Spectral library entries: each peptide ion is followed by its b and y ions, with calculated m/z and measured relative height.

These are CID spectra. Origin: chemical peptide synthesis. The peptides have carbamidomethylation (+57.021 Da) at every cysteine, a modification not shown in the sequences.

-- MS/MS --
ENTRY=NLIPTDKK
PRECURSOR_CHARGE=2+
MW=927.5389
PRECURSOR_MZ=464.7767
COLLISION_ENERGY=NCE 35
      mass  INTENSITY annotation
================================
   228.134      0.180       b(2)
   275.208      0.130       y(2)
   341.218      0.480       b(3)
   351.213      0.020     y(6)²⁺
   407.755      0.020     y(7)²⁺
   588.335      1.000       y(5)
   654.346      0.070       b(6)
   701.419      0.380       y(6)

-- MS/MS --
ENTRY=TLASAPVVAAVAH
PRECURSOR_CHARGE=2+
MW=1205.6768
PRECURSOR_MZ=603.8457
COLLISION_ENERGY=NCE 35
      mass  INTENSITY annotation
================================
   215.139      0.110       b(2)
   286.176      0.070       b(3)
   326.182      0.020       y(3)
   373.208      0.050       b(4)
   382.227      0.040     y(8)²⁺
   397.219      0.030       y(4)
   417.745      0.020     y(9)²⁺
   444.245      0.240       b(5)
   468.257      0.030       y(5)
   496.780      0.090    y(11)²⁺
   553.322      0.020    y(12)²⁺
   567.325      0.060       y(6)
   640.366      0.020       b(7)
   666.393      0.020       y(7)
   739.435      0.020       b(8)
   763.446      1.000       y(8)
   810.472      0.020       b(9)
   834.483      0.140       y(9)
   921.515      0.250      y(10)
   992.552      0.510      y(11)
  1051.615      0.020      b(12)

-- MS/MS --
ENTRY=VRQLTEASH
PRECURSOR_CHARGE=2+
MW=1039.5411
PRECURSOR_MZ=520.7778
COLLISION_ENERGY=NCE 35
      mass  INTENSITY annotation
================================
   156.077      0.161       y(1)
   243.109      0.194       y(2)
   256.177      0.097       b(2)
   314.146      0.226       y(3)
   384.235      0.065       b(3)
   443.188      0.516       y(4)
   471.244      0.516     y(8)²⁺
   497.319      0.484       b(4)
   544.236      0.065       y(5)
   598.367      0.032       b(5)
   727.410      0.355       b(6)
   785.379      0.097       y(7)
   798.447      0.709       b(7)
   885.479      1.000       b(8)

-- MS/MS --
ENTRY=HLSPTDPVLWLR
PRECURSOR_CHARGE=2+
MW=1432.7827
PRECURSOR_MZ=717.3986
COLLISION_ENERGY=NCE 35
      mass  INTENSITY annotation
================================
   251.150      0.290       b(2)
   338.182      0.110       b(3)
   474.282      0.030       y(3)
   548.811      0.060     y(9)²⁺
   587.366      0.020       y(4)
   592.327      0.020    y(10)²⁺
   648.869      0.020    y(11)²⁺
   651.310      0.330       b(6)
   783.488      0.590       y(6)
   847.431      0.010       b(8)
   898.515      0.020       y(7)
   960.515      0.030       b(9)
   999.562      0.020       y(8)
  1096.615      0.590       y(9)
  1146.594      0.020      b(10)
  1183.647      1.000      y(10)
  1259.678      0.020      b(11)
  1296.731      0.070      y(11)